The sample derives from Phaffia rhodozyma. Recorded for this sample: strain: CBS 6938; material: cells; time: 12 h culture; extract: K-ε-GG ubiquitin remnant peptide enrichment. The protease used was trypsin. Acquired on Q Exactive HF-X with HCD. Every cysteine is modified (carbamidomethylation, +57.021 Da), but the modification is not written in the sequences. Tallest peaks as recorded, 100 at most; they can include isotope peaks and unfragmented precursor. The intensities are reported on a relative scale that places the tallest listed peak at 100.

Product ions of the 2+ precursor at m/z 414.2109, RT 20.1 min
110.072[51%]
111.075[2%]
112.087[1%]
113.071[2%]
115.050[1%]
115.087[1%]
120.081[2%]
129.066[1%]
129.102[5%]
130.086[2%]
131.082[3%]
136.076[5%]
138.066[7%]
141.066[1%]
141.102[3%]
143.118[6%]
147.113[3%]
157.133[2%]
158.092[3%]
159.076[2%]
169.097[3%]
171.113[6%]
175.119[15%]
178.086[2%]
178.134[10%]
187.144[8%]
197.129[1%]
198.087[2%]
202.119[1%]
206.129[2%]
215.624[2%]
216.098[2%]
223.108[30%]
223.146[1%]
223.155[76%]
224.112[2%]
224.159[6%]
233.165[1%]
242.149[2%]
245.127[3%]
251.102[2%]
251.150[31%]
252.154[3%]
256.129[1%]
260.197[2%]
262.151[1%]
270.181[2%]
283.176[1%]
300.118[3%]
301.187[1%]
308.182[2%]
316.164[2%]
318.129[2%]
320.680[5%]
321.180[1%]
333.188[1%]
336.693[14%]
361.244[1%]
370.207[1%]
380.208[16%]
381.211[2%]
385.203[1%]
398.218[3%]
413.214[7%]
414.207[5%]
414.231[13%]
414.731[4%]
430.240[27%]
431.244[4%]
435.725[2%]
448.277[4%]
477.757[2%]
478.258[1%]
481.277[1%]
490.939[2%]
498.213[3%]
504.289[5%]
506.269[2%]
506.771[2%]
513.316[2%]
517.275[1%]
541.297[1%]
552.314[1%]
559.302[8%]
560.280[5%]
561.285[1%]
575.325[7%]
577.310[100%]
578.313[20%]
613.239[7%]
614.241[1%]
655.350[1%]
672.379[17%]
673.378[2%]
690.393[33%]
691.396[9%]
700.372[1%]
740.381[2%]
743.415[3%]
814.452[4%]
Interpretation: SYESTLK, 0.99
PTMs: none
Calculated monoisotopic mass: 826.4072 Da
Mass error: -0.0 ppm
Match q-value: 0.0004
From protein: Probable het-c2 protein (A0A0F7SK21)
Measured neutral mass: 826.407 Da
Order not shown by the fragments: none
Peak annotations: y1-H2O 129.10, y1-NH3 130.09, immonium Y 136.08, y1 147.11, a2 223.11, a2+i 224.11, b2 251.10, y2 260.20, internal-EST-H2O 300.12, internal-EST 318.13, y3 361.24, y4 448.28, y6 740.38
Probable second peptide in the scan: HIFPASR, 2+, precursor 414.23. Ions: y1 175.12, b2 251.15, y2 262.15, y3 333.19, b3 398.22, y4 430.24, y5 577.31, y6 690.39